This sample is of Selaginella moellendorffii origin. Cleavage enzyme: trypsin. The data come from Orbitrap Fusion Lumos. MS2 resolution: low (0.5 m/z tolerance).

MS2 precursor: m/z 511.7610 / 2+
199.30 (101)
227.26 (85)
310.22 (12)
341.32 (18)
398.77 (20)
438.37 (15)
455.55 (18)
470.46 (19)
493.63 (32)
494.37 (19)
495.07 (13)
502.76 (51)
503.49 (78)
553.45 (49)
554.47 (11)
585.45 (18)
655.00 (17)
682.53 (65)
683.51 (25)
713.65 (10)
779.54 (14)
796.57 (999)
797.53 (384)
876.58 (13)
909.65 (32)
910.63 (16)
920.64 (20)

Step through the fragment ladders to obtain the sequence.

A precursor at m/z 511.7610 with charge 2+ means a neutral mass of 1021.507 Da.

In the y series, reading runs from the C-terminus and begins at water plus a proton (19.018):
y 553.45: +534.43 = an unread stretch
y 682.53: +129.08 = E
y 796.57: +114.04 = N
y 909.65: +113.08 = L/I
From the last y ion to the intact peptide (MH+): 112.86 = L/I

b series, N-terminal end first, starting from the mass of a proton (1.007):
b2 227.26: +226.25 = tentatively E + P, or L/I + L/I, order unknown
b4 470.46: +243.20 = tentatively D + K/Q, or E + N, or G + W, or R + S, order unknown
b5 585.45: +114.99 = D
b7 876.58: +291.13 = tentatively K/Q + Y, order unknown
From the final b ion to the full peptide (MH+, water subtracted): 127.92 = K/Q

Sequence with mass gaps: LLNED{291.13}(K/Q). Read L as L or I.

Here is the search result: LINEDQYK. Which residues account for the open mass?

The gap of 291.13 is QY, calculated 291.122.
Its calculated mass is 1021.508 Da, and the precursor gives 1021.507.

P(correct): 99%
Annotated peaks: 796.57 [y6+], 797.53 [y6+ 13C], 199.30 [a2+], 227.26 [b2+], 682.53 [y5+], 502.76 [prec-H2O++], 553.45 [y4+], 909.65 [y7+], 683.51 [y5+ 13C], 398.77 [y6++], 470.46 [b4+], 585.45 [b5+], 910.63 [y7+ 13C], 876.58 [b7+], 554.47 [y4+ 13C]